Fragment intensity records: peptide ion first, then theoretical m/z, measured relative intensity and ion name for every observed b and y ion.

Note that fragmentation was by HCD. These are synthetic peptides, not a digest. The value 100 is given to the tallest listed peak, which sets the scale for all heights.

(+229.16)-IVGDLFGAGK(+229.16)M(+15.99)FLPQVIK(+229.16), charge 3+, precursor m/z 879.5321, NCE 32
343.254 | 42% "b1"
376.276 | 42% "y1"
442.323 | 25% "b2"
489.360 | 17% "y2"
588.428 | 8% "y3"
614.371 | 42% "b4"
708.934 | 25% "b10 2+"
727.455 | 8% "b5"
782.452 | 8% "b11 2+"
813.540 | 100% "y5"
818.007 | 8% "y10 2+"
855.986 | 25% "b12 2+"
874.524 | 25% "b6"
882.036 | 8% "y12 2+"
912.528 | 67% "b13 2+"
926.624 | 8% "y6"
1012.113 | 17% "y14 2+"
1147.671 | 8% "y17 2+"

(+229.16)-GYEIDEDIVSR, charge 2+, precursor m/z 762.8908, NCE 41
175.119 | 77% "y1"
262.151 | 16% "y2"
287.192 | 29% "b1"
361.219 | 11% "y3"
450.255 | 20% "b2"
474.303 | 91% "y4"
579.298 | 78% "b3"
589.330 | 20% "y5"
692.382 | 22% "b4"
718.373 | 43% "y6"
807.409 | 56% "b5"
833.400 | 5% "y7"
936.451 | 13% "b6"
946.484 | 11% "y8"
1051.478 | 100% "b7"
1164.562 | 5% "b8"

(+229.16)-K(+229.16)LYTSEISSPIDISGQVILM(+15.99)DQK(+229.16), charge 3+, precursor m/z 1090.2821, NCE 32
376.276 | 14% "y1"
504.334 | 10% "y2"
590.853 | 10% "b6 2+"
619.361 | 7% "y3"
647.395 | 10% "b7 2+"
690.911 | 14% "b8 2+"
734.427 | 10% "b9 2+"
766.397 | 3% "y4"
839.495 | 7% "b11 2+"
879.481 | 17% "y5"
897.008 | 45% "b12 2+"
953.551 | 17% "b13 2+"
992.565 | 10% "y6"
997.067 | 7% "b14 2+"
1025.577 | 3% "b15 2+"
1089.607 | 100% "b16 2+"
1091.633 | 7% "y7"
1139.141 | 7% "b17 2+"
1195.683 | 3% "b18 2+"
1276.713 | 7% "y9"
1363.745 | 7% "y10"
1380.814 | 3% "b8"
1467.846 | 7% "b9"

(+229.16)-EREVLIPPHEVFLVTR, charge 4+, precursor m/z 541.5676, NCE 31
175.119 | 6% "y1"
258.161 | 1% "b2 2+"
276.167 | 2% "y2"
322.682 | 1% "b3 2+"
375.235 | 7% "y3"
428.758 | 10% "b5 2+"
434.257 | 26% "b9 3+"
477.272 | 56% "b10 3+"
485.300 | 100% "b6 2+"
488.319 | 13% "y4"
500.782 | 1% "y8 2+"
510.294 | 20% "b11 3+"
533.827 | 13% "b7 2+"
550.319 | 3% "y14 3+"
559.317 | 6% "b12 3+"
582.353 | 8% "b8 2+"
597.012 | 2% "b13 3+"
597.835 | 5% "y10 2+"
635.388 | 37% "y5"
650.882 | 9% "b9 2+"
715.404 | 3% "b10 2+"
734.456 | 32% "y6"
764.938 | 1% "b11 2+"
856.509 | 1% "b5"
863.499 | 28% "y7"
969.593 | 3% "b6"
1000.557 | 5% "y8"
1097.610 | 2% "y9"